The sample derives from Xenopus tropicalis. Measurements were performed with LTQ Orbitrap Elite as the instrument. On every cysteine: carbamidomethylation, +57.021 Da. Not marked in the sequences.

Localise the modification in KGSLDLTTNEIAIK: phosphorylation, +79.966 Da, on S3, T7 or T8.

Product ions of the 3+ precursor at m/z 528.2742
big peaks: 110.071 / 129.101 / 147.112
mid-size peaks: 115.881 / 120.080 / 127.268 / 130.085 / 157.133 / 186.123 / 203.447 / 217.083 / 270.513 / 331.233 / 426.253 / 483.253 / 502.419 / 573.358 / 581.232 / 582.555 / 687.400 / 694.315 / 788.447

KGS(+79.97)LDLTTNEIAIK, with S3 as the site. The modification must be on S3, not on T7, to fit b5+ at 581.232 and b6+ at 694.315. The ion evidence from b5+ at 581.232, b6+ at 694.315 and y7+ at 788.447 matches a modified S3 and not a modification on T8.

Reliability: near certain
Identified fragments:
129.101  y1-H2O+
130.085  y1-NH3+
147.112  y1+
186.123  b2+
331.233  y3+
483.253  b5-H3PO4+
573.358  y5+
581.232  b5+
687.400  y6+
694.315  b6+
788.447  y7+